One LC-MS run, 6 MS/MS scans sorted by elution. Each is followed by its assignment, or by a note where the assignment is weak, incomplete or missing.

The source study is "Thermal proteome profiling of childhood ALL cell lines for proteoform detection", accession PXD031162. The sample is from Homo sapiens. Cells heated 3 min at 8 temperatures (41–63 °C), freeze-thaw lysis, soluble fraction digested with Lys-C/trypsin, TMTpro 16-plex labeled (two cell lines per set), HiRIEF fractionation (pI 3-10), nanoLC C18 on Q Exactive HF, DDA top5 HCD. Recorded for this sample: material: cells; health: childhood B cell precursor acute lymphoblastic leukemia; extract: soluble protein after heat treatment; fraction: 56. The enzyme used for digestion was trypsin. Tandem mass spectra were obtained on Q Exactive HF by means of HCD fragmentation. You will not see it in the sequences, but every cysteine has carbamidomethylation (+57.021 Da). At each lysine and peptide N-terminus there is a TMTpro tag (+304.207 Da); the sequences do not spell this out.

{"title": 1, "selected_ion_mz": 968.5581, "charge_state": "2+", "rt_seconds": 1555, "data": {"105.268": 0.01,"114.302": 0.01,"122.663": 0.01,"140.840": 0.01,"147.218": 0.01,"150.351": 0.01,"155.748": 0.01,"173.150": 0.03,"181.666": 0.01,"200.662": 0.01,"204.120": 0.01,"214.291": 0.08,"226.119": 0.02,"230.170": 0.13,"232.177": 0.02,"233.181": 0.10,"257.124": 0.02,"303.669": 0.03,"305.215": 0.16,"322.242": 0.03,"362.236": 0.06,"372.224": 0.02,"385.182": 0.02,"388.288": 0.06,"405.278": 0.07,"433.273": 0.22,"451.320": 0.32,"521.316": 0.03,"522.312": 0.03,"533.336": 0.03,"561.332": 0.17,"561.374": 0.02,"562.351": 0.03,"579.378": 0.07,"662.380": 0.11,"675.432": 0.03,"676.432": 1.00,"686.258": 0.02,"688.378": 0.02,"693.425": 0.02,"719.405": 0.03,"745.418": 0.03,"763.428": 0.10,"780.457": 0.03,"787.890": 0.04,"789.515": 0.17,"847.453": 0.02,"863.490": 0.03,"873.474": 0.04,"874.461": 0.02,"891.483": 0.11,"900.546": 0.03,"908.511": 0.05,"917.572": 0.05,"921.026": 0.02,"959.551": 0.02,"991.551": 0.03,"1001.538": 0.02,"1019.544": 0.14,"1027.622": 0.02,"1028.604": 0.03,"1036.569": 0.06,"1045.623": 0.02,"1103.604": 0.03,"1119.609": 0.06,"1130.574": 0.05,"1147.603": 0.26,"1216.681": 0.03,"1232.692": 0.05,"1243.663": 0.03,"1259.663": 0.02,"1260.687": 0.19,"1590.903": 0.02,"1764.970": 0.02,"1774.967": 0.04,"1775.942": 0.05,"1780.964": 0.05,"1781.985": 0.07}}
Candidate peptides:
1) QQTTQQQLPQK (confidence 0.99)
Formula: C71[13C]14H144N20[15N]4O26 | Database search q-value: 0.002 | From protein: Splicing factor 3A subunit 1 (SF3A1, Q15459) | Organism: Homo sapiens | Peptide ends: one end was not made by the enzyme
Fragment assignments: 226.119 internal-PQ, 257.124 internal-QQ, 305.215 intact tag, 385.182 internal-QQQ, 405.278 a1, 433.273 b1, 451.320 y1, 533.336 a2, 561.332 b2, 562.351 y2-NH3, 579.378 y2, 662.380 b3, 676.432 y3, 745.418 b4-H2O, 763.428 b4, 789.515 y4, 863.490 a5, 873.474 b5-H2O, 874.461 b5-NH3, 891.483 b5, 900.546 y5-NH3, 917.572 y5, 959.551 parent-H2O++, 991.551 a6, 1001.538 b6-H2O, 1019.544 b6, 1028.604 y6-NH3, 1045.623 y6, 1119.609 a7, 1130.574 b7-NH3, 1147.603 b7, 1232.692 a8, 1243.663 b8-NH3, 1260.687 b8

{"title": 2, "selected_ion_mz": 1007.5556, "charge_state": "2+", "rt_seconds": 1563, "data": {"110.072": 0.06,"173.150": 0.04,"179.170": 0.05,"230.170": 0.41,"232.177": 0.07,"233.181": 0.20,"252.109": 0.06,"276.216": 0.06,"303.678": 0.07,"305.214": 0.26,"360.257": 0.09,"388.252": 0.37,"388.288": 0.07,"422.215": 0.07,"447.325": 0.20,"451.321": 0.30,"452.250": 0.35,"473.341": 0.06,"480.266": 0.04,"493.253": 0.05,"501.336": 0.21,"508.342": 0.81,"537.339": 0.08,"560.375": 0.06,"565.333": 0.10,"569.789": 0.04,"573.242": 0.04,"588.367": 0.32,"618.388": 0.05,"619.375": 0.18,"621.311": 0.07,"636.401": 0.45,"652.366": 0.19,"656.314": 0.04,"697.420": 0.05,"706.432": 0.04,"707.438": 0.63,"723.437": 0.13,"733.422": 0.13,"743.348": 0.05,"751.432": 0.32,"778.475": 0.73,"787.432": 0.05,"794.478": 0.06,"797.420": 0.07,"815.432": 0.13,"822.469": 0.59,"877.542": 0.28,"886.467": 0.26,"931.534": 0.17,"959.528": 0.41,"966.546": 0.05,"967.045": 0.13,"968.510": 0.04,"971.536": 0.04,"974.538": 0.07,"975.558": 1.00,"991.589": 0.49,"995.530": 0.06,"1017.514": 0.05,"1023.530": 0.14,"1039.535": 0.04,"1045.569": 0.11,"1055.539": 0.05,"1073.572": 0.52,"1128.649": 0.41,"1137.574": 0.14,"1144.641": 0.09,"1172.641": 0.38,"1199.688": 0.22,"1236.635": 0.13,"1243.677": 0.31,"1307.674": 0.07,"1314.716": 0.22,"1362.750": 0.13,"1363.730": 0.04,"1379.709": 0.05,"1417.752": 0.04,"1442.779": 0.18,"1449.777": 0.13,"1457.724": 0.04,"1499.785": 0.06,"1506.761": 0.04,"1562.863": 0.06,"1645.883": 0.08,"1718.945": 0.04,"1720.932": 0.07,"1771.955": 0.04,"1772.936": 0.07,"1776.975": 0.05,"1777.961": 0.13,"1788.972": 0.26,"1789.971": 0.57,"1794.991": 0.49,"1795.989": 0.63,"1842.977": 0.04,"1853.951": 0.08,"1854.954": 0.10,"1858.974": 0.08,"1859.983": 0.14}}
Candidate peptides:
1) M(+15.99)ISYAHNVAAQGK (confidence 0.99)
Formula: C76[13C]14H146N20[15N]4O25S | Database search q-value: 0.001 | From protein: Rab GDP dissociation inhibitor alpha (GDI1, P31150) | Organism: Homo sapiens | Peptide ends: one end was not made by the enzyme
Fragment assignments: 110.072 H immonium, 305.214 intact tag, 422.215 internal-AHNV, 451.321 y1, 452.250 b1, 501.336 b2-CH4SO, 508.342 y2, 537.339 a2, 565.333 b2, 588.367 b3-CH4SO, 618.388 y3-H2O, 619.375 y3-NH3, 636.401 y3, 652.366 b3, 707.438 y4, 751.432 b4-CH4SO, 778.475 y5, 787.432 a4, 797.420 b4-H2O, 815.432 b4, 822.469 b5-CH4SO, 877.542 y6, 886.467 b5, 959.528 b6-CH4SO, 975.558 parent-CH4SO++, 991.589 y7, 995.530 a6, 1023.530 b6, 1073.572 b7-CH4SO, 1128.649 y8, 1137.574 b7, 1172.641 b8-CH4SO, 1199.688 y9, 1236.635 b8, 1243.677 b9-CH4SO, 1307.674 b9, 1314.716 b10-CH4SO, 1362.750 y10, 1442.779 b11-CH4SO, 1449.777 y11, 1499.785 b12-CH4SO, 1506.761 b11, 1562.863 y12

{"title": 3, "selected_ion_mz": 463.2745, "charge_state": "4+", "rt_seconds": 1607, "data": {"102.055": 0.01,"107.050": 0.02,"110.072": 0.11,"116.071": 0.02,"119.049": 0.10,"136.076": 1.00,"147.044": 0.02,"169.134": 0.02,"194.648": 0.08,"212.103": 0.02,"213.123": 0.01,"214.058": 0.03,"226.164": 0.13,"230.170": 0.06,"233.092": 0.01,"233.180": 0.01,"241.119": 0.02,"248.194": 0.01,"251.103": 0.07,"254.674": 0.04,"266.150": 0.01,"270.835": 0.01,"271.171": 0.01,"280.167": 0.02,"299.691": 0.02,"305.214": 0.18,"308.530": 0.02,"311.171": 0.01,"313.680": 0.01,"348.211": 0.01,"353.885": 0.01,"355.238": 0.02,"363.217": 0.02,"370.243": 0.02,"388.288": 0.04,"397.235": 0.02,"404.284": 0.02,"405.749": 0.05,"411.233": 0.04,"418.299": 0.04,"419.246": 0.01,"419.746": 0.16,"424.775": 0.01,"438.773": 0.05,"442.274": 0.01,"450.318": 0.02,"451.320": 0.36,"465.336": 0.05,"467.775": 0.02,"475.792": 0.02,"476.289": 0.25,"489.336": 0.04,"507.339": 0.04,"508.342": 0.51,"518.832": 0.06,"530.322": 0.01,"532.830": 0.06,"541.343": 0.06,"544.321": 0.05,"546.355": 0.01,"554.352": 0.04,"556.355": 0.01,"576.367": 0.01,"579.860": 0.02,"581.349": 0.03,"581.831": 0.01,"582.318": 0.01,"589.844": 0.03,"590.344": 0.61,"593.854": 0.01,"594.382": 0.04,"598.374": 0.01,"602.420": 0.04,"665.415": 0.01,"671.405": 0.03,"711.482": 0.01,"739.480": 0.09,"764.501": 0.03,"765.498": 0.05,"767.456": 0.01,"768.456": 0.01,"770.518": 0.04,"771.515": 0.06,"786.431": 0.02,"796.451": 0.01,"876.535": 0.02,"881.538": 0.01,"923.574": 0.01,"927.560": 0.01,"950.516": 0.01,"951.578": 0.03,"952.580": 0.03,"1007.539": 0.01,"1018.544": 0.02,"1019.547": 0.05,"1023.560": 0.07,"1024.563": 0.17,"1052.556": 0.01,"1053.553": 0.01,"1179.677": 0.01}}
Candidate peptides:
1) HRPE(+14.02)LIDYGK (confidence 0.90)
Formula: C72[13C]14H138N18[15N]4O22 | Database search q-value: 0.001 | From protein: Alpha-actinin-1 (ACTN1, P12814) | Organism: Homo sapiens
Fragment assignments: 110.072 H immonium, 136.076 Y immonium, 213.123 internal-PE(+14.02)-CO, 226.164 y1++, 241.119 internal-PE(+14.02), 254.674 y2++, 280.167 b4+++, 299.691 b2++, 305.214 intact tag, 411.233 b4-NH3++, 419.746 b4++, 442.274 b1, 451.320 y1, 467.775 b5-NH3++, 476.289 b5++, 508.342 y2, 532.830 b6++, 581.349 b2-NH3, 581.831 b7-NH3++, 582.318 internal-PE(+14.02)LID, 590.344 b7++, 598.374 b2, 671.405 y3, 786.431 y4, 923.574 a5, 951.578 b5, 952.580 b5 isotope, 1179.677 b7

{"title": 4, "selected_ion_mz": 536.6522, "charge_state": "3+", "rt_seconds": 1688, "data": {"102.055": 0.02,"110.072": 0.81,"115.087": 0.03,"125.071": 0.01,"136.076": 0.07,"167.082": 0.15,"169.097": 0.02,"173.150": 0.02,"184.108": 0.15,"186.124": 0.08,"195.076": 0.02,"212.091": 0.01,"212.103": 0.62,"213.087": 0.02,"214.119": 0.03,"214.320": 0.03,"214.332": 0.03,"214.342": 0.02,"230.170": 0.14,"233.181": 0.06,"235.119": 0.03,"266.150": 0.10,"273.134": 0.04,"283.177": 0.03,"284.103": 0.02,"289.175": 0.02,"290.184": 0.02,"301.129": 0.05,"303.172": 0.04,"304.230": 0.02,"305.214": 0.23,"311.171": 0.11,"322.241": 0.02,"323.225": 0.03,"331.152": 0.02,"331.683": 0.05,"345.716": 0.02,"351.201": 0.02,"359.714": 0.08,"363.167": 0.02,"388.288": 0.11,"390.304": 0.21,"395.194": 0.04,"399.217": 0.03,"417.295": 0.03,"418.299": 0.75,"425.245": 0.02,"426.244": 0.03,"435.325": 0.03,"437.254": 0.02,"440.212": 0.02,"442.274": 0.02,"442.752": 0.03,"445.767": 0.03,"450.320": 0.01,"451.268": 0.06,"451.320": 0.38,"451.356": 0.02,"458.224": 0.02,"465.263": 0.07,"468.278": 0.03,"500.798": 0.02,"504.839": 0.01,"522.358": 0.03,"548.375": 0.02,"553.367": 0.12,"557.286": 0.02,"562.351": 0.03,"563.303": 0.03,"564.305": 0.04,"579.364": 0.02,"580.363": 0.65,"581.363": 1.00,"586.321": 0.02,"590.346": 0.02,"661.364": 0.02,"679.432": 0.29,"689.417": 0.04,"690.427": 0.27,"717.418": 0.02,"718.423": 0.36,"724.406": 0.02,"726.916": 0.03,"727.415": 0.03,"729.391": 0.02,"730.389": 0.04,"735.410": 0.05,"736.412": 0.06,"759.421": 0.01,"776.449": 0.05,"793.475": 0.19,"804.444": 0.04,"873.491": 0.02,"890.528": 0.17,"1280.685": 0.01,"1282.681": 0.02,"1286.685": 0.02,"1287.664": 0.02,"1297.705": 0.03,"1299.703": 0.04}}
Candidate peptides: unassigned

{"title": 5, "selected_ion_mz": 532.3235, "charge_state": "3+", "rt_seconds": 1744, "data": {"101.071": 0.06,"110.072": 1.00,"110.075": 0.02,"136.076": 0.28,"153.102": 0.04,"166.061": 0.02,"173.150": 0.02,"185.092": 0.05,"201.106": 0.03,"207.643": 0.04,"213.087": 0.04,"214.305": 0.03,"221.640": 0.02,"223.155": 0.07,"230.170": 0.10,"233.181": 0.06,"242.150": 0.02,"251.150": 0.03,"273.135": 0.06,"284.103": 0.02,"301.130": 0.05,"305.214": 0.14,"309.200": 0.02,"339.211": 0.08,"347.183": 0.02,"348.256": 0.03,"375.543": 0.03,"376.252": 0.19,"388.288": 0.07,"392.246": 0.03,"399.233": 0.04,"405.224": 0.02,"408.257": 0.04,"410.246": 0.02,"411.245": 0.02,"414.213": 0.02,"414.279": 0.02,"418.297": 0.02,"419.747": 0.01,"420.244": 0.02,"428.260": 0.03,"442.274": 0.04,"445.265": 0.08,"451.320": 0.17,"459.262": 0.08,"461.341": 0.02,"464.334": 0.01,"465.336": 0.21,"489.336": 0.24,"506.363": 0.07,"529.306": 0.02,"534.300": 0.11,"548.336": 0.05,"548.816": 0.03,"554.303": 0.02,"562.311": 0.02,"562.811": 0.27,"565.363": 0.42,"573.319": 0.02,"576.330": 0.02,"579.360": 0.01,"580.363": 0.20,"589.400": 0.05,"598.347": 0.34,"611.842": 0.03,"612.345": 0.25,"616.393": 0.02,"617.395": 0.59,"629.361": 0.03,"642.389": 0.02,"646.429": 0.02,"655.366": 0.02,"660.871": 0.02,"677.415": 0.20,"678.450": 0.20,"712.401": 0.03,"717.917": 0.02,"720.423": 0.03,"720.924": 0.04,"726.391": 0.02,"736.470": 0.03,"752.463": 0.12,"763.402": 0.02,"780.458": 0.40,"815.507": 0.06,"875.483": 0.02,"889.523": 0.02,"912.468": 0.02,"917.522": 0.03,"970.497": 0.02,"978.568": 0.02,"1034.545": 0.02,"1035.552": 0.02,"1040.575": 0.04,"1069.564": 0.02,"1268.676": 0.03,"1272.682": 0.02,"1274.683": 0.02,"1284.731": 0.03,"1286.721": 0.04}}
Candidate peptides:
1) ALQYHINK (confidence 0.99)
Formula: C61[13C]14H121N15[15N]4O18 | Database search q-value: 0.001 | Peptide ends: one end was not made by the enzyme
Fragment assignments: 101.071 Q immonium, 110.072 H immonium, 136.076 Y immonium, 223.155 internal-HI-CO, 242.150 internal-LQ, 251.150 internal-HI, 273.135 internal-YH-CO, 301.130 internal-YH, 305.214 intact tag, 348.256 a1, 376.252 b1, 408.257 y4++, 414.213 internal-YHI, 451.320 y1, 459.262 b5++, 461.341 a2, 489.336 b2, 548.336 y2-NH3, 565.363 y2, 589.400 a3, 617.395 b3, 678.450 y3, 752.463 a4, 780.458 b4, 815.507 y4, 889.523 a5, 917.522 b5, 978.568 y5

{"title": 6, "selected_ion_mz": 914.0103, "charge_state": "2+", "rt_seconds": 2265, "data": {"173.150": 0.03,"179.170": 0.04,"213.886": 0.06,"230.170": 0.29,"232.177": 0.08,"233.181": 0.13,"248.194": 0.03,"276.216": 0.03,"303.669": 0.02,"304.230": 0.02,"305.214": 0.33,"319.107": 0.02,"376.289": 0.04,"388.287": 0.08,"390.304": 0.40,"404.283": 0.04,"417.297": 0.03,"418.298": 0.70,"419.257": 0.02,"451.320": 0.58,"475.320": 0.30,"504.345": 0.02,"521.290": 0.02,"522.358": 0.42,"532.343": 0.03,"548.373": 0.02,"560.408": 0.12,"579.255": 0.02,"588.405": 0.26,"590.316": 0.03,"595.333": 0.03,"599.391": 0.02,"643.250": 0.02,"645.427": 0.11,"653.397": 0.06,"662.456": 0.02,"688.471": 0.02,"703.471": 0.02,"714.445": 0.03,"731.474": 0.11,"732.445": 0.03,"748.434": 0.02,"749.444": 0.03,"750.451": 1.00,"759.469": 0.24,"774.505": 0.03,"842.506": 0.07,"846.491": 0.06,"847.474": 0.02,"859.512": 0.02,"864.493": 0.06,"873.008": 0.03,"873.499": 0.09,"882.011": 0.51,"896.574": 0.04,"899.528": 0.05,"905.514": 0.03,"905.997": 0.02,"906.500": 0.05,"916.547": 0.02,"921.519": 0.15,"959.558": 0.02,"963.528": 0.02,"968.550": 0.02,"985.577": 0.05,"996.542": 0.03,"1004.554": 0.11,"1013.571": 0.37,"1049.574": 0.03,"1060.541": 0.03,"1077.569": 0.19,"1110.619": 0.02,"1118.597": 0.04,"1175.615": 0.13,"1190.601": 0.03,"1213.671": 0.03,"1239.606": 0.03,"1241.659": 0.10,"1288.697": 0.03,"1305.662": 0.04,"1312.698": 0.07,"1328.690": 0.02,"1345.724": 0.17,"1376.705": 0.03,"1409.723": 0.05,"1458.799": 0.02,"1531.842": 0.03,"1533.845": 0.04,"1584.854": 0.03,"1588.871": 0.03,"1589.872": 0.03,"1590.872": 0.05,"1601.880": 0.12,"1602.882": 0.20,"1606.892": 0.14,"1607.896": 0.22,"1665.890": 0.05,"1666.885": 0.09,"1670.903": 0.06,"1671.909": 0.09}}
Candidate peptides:
1) IGLGNM(+15.99)GNPMAK (confidence 0.99)
Formula: C66[13C]14H137N17[15N]4O22S2 | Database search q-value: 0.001 | From protein: 3-hydroxyisobutyrate dehydrogenase, mitochondrial (HIBADH, P31937) | Organism: Homo sapiens | Peptide ends: one end was not made by the enzyme
Fragment assignments: 305.214 intact tag, 319.107 internal-GNM(+15.99), 390.304 a1, 418.298 b1, 451.320 y1, 475.320 b2, 504.345 y2-H2O, 522.358 y2, 560.408 a3, 588.405 b3, 645.427 b4, 653.397 y3, 731.474 a5, 732.445 y4-H2O, 750.451 y4, 759.469 b5, 842.506 b6-CH4SO, 847.474 y5-NH3, 864.493 y5, 882.011 parent-CH4SO++, 899.528 b7-CH4SO, 906.500 b6, 921.519 y6, 963.528 b7, 1004.554 y7-CH4SO, 1013.571 b8-CH4SO, 1049.574 a8, 1060.541 b8-NH3, 1077.569 b8, 1110.619 b9-CH4SO, 1118.597 y8-CH4SO, 1175.615 y9-CH4SO, 1239.606 y9, 1241.659 b10-CH4SO, 1288.697 y10-CH4SO, 1305.662 b10, 1312.698 b11-CH4SO, 1345.724 y11-CH4SO, 1376.705 b11, 1409.723 y11